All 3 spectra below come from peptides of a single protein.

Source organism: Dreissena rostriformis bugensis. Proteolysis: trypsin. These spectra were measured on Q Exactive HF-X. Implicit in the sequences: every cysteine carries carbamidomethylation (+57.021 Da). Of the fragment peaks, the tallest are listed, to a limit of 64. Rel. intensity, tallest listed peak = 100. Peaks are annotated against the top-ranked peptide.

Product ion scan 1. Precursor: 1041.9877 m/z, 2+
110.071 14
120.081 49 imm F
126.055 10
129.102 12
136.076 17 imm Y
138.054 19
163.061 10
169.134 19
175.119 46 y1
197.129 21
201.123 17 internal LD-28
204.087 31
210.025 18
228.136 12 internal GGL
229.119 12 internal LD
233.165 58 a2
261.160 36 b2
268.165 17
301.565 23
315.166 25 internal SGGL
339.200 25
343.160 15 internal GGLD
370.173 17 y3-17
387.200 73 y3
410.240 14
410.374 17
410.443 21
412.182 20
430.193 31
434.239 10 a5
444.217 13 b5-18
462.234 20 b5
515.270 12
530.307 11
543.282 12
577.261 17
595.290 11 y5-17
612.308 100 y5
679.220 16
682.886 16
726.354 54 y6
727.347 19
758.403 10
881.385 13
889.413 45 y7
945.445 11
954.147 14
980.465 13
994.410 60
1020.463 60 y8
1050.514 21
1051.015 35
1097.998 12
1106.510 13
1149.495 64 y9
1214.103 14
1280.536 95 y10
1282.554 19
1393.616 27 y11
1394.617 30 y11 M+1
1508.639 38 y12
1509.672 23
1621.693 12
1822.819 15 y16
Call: IFSGGLDIMEMYNPQPDR - secure, 99%

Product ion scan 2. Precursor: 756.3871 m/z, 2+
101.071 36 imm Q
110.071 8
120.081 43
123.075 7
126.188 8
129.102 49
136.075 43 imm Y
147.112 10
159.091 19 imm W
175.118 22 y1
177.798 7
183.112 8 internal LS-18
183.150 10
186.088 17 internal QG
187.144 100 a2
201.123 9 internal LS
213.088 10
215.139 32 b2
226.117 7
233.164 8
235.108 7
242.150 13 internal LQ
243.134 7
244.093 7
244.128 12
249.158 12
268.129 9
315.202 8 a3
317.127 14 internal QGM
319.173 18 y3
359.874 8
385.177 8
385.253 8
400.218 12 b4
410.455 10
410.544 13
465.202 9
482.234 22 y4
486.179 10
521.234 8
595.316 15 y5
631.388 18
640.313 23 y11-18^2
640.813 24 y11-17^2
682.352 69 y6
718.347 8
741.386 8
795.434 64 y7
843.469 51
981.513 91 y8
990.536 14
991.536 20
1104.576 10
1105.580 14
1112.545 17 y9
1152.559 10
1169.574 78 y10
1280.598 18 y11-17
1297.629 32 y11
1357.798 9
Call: TLQGMWLSLYGSR - secure, 99%

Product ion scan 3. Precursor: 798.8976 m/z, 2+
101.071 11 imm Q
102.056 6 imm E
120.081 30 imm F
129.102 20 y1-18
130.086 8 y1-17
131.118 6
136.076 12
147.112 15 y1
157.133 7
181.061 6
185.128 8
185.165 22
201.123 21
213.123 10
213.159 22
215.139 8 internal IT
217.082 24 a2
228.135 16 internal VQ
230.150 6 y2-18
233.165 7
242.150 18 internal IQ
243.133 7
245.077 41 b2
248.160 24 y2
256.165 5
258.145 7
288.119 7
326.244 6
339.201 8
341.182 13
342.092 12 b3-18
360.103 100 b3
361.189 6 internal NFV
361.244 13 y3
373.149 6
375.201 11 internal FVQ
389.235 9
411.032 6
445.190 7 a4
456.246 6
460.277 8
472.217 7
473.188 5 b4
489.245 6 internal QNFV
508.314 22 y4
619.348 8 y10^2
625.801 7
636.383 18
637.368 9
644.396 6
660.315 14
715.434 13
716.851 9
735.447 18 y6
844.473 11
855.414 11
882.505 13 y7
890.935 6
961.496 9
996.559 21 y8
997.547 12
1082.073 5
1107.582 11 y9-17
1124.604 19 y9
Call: DEDIQNFVQFITK - secure, 99%

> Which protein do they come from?
Enoyl-CoA delta isomerase 1, mitochondrial (DPMN_024506, A0A9D4LPG3, Dreissena polymorpha).

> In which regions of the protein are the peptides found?
IFSGGLDIMEMYNPQPDR (91-108), TLQGMWLSLYGSR (115-127), DEDIQNFVQFITK (257-269).

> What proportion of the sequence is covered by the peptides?
44 of the 289 residues, or 15%.